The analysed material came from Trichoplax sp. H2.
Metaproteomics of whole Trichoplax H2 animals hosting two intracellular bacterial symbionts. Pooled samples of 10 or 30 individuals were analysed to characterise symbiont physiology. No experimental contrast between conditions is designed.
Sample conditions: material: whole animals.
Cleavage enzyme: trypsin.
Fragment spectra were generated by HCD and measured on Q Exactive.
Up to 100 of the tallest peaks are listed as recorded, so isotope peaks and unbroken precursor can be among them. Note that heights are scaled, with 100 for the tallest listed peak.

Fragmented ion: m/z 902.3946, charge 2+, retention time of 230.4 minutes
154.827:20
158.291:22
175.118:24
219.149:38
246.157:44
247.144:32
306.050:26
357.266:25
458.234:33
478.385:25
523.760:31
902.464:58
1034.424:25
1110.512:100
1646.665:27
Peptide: FVEGTC(cam)PFC(cam)TFPDAR (strong, 90%)
Mods: carbamidomethylation on C6 and carbamidomethylation on C9; Calculated mass: 1802.7756 Da; Error: -0.5 ppm; Intensity explained: 51%; Backbone bonds with an ion: 5 of 14; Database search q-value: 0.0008; From protein: Methionine--tRNA ligase, cytoplasmic (TRIADDRAFT_31114, B3S8S1); Measured neutral mass: 1802.775 Da
Identified fragments: y9+ = 1110.512 | y2+ = 246.157 | a2+ = 219.149 | y4+ = 458.234 | b2+ = 247.144 | y1+ = 175.118